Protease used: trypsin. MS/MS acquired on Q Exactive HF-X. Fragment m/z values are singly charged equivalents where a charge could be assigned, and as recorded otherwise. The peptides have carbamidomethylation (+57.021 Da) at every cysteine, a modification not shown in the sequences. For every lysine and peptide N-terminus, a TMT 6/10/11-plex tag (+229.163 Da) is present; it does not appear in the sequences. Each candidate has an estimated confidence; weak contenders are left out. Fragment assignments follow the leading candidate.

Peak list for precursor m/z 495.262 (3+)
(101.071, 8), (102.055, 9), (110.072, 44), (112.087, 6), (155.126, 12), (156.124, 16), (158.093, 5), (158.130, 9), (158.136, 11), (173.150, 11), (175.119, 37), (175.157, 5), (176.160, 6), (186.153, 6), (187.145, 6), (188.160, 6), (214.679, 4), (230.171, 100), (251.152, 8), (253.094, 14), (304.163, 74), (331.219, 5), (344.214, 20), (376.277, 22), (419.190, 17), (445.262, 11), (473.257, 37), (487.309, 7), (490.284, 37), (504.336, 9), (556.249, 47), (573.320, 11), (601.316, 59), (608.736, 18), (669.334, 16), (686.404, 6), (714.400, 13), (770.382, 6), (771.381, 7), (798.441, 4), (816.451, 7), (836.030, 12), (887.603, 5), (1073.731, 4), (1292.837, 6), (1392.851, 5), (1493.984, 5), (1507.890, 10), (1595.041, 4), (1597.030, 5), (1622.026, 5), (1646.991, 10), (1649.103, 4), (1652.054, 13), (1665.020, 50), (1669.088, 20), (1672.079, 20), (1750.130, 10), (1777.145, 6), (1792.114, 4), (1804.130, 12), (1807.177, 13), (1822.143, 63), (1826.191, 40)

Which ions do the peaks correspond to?
y1 175.119, y2 304.163, y3 419.190, y4 556.249, y5 669.334, y6 770.382, b1 344.214, b2 473.257, b3 601.316, b4 714.400, y1-NH3 158.093, a2 445.262, a3 573.320, a4 686.404, immonium Q 101.071, immonium E 102.055, immonium H 110.072, immonium R-NH3 112.087, intact tag 230.171

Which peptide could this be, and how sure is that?
NEQLTLHDER, 0.99

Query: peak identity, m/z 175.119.
What appears at m/z 175.119 is y1, namely the last residue (R), charge 1+.

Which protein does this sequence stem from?
Protein LTV1 homolog (LTV1, Q96GA3), residues 253 to 262.